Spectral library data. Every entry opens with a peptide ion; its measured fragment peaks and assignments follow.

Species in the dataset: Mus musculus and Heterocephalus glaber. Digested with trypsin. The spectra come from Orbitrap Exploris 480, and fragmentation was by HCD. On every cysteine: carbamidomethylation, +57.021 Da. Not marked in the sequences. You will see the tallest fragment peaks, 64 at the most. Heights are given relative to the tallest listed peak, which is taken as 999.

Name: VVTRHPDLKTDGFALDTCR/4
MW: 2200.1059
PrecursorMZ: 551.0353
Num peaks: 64
120.080 411 immonium F
129.101 234
136.075 114
157.133 131 internal AL-CO
171.148 216 a2
175.118 166 y1
177.101 87
185.128 119 internal AL
227.921 73
227.952 556
318.119 117 y2-NH3
335.149 102 y2
403.217 108 b7^2
423.718 182
436.198 934 y3
449.242 68
455.578 96
456.295 311 b4
468.258 88
474.257 163
480.264 571
497.932 70
503.947 447
504.271 229
513.263 75
533.209 105 y4-H2O
534.188 72 y4-NH3
553.215 128
559.327 73
565.350 119
574.325 80 b10^2
593.350 568 b5
607.289 110
620.303 93
620.830 274
621.314 184
631.844 113 b11^2
646.305 86 y5-H2O
652.342 81
660.350 151 b12^2
664.307 999 y5
668.320 77 y17^3
670.361 117
670.847 75
696.379 73
701.680 69
706.367 110
711.044 69
719.878 152
720.373 153
733.885 188 b13^2
735.345 537 y6
736.336 187
755.407 124
756.396 91
769.397 237 b14^2
805.432 312 b7
806.421 129
874.434 77
918.497 210
935.526 183
1155.492 68 y10
1505.661 70
2220.604 76
Probability correct: 99%

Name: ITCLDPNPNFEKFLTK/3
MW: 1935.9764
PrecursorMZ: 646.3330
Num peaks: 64
119.082 142
120.081 47 immonium F
129.102 80 y1-H2O
130.087 47 y1-NH3
133.043 252 immonium C(cam)
142.123 121
147.113 85 y1
167.082 60
184.108 69 internal PN-CO
187.144 305 a2
197.129 51 b2-H2O
212.103 363 internal PN
215.139 265 b2
227.925 81
227.958 131
234.091 53 internal TC-CO
246.127 311 internal CL-CO
248.161 150 y2
262.086 237 internal TC
266.150 58
267.116 179
274.124 118 internal CL
284.161 73
295.111 139
357.160 178 b3-H2O
361.243 85 y3
364.131 76
375.171 93 b3
389.149 339 internal CLD
391.144 67
455.142 261
488.220 49
490.197 165 internal TCLD
508.314 96 y4
553.802 72 y9-NH3^2
562.312 361 y9^2
603.281 50 b5
615.840 67
616.310 48 internal PNFEK
619.333 81 y10^2
633.353 45
636.406 82 y5
659.344 115 y11-NH3^2
667.860 463 y11^2
716.858 46 y12-NH3^2
725.371 140 y12^2
741.463 999
763.379 68 internal PNFEKF
765.448 99 y6
781.919 47 y13^2
796.423 63
840.529 170
861.932 54 y14^2
876.459 80
912.514 129 y7
1000.559 300
1026.553 61 y8
1038.542 58
1087.559 46
1106.590 60 y9-NH3
1123.616 544 y9
1317.690 48 y11-NH3
1334.710 242 y11
1449.740 46 y12
Probability correct: 99%

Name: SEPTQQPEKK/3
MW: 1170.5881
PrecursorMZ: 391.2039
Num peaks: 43
120.081 117
126.055 330
129.102 283 y1-H2O
130.086 97 y1-NH3
144.065 88
147.113 113 y1
154.050 310
171.077 308
171.113 227 internal PT-CO
172.060 59
181.098 63 internal PT-H2O
189.087 999 a2
199.108 153 internal PT
217.082 370 b2
227.105 75 internal EP
227.944 307
230.115 72 internal TQ
240.133 62
257.125 71 internal QQ
275.208 227 y2
309.157 137 internal PTQ-H2O
313.500 42
327.165 98 internal PTQ
344.194 96
355.198 181 internal PEK
358.171 55 internal TQQ
386.238 53 y3-H2O
429.739 147 y7^2
455.226 181 internal PTQQ
469.257 51 y8-H2O^2
478.263 535 y8^2
501.303 620 y4
554.069 43
611.351 87 y5-H2O
612.332 156 y5-NH3
681.324 62 internal PTQQPE
739.416 53 y6-H2O
740.394 175 y6-NH3
741.355 50
757.417 217 y6
758.433 62
841.441 52 y7-NH3
858.467 440 y7
Probability correct: 99%

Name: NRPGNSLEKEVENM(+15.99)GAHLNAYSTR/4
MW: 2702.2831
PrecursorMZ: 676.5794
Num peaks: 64
110.071 368 immonium H
129.102 699
175.120 97 y1
227.929 104
240.134 245
254.125 173 b2-NH3
271.152 278 b2
298.177 169
313.654 153 b6^2
363.199 147 y3
481.247 355 y8^2
526.261 205 y4
539.269 187 b5
545.274 132 y10^2
554.281 229 b10-H2O^2
563.287 526 b10^2
597.300 326 y5
605.966 115
608.291 126 b6-H2O
612.630 199 y16^3
612.822 142 b11^2
613.311 122
617.964 190
626.302 672 b6
643.817 114
655.653 99
656.333 167
656.576 167
660.583 540 prec-CH4SO^4
660.830 774 prec-CH4SO^4 isotope
661.079 651 prec-CH4SO^4 2nd isotope
672.082 219 prec-H2O^4
672.327 385 prec-NH3^4
672.574 323 prec-NH3^4 isotope
673.067 105
708.341 202
711.344 942 y6
731.833 120
734.361 120 b13^2
739.386 503 b7
740.354 347
740.839 190
757.872 288 y14-CH4SO^2
789.872 357 y14^2
812.054 112
813.391 93
822.394 291 y15-CH4SO^2
824.428 659 y7
840.430 268 a8
845.390 126 y15-H2O^2
854.395 403 y15^2
855.383 284
868.428 999 b8
872.414 106
885.462 116
886.447 186 y16-CH4SO^2
918.438 231 y16^2
942.399 448
950.965 97 y17-CH4SO^2
961.488 421 y8
982.959 110 y17^2
996.519 127 b9
1055.483 247
1089.545 216 y10
Probability correct: 99%

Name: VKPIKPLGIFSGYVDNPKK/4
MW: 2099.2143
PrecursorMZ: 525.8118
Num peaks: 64
120.081 234 immonium F
129.092 15
129.102 999 y1-H2O
136.076 226 immonium Y
143.118 27
147.113 27 y1
183.150 122
207.113 56 internal FS-CO
211.144 82 b2-NH3
226.155 132 internal KP
227.938 202
227.969 23
228.171 84 b2
235.109 43 internal FS
235.147 15 y4-NH3^2
268.166 28 internal PLG
275.208 15 y2
308.124 18 internal SGY
339.241 47 internal KPI
346.247 158
351.201 15
353.255 28
360.245 30
372.262 125 y3
381.250 37 internal PLGI
397.266 17
419.784 53
432.237 31 y7^2
460.745 29 y8^2
469.274 23 y4-NH3
481.351 22
486.305 105 y4
504.262 48 y9^2
509.344 46
547.251 27
573.343 20
577.797 55 y10^2
584.307 19 y5-NH3
598.746 23
601.330 173 y5
606.401 35 internal PIKPLG
625.031 17 y17^3
625.356 30
656.412 19
691.491 18
700.401 166 y6
719.483 75
753.470 42
758.905 19 y14-H2O^2
767.916 66 y14^2
801.482 15
816.465 40
831.962 55 y15^2
832.482 24
863.454 74 y7
866.553 29
920.483 165 y8
989.506 24 y9-H2O
1007.515 206 y9
1010.602 54
1154.583 85 y10
1173.658 24
1174.678 19
1237.748 17
Probability correct: 99%